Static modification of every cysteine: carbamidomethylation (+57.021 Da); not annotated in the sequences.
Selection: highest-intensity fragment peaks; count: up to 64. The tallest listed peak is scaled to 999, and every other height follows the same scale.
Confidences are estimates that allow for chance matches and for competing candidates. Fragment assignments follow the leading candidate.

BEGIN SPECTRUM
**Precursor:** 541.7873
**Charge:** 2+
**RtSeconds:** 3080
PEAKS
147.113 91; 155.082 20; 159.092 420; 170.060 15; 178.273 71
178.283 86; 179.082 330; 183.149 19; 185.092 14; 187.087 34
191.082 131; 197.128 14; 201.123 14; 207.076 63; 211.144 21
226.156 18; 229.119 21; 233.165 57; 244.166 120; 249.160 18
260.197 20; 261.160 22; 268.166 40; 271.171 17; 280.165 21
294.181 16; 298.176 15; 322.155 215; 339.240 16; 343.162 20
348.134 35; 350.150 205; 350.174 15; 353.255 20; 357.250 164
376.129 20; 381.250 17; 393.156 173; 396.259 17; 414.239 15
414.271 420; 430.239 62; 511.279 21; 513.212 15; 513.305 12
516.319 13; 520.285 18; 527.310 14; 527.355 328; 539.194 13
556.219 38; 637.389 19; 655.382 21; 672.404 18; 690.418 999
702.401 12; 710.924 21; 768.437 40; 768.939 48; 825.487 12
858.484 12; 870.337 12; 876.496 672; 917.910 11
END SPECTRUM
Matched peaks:
m/z 147.113: y1
m/z 260.197: y2
m/z 357.250: y3
m/z 414.271: y4
m/z 527.355: y5
m/z 690.418: y6
m/z 876.496: y7
m/z 207.076: b1
m/z 393.156: b2
m/z 556.219: b3
m/z 339.240: y3-H2O
m/z 396.259: y4-H2O
m/z 430.239: y7-NH3++
m/z 179.082: a1
m/z 155.082: int GP
m/z 183.149: int PL-CO
m/z 211.144: int PL
m/z 268.166: int LGP
m/z 322.155: int WY-CO
m/z 350.150: int WY
m/z 381.250: int LGPL
m/z 159.092: imm(W)
Assignment: [+43.0058]-YWYLGPLK [0.80]
Neutral mass: 1081.560 Da

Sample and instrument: The study's record names Homo sapiens and Mus musculus. Digestion of the proteins employed trypsin. The peptide ions were fragmented by HCD; the mass spectrometer was Orbitrap Fusion Lumos.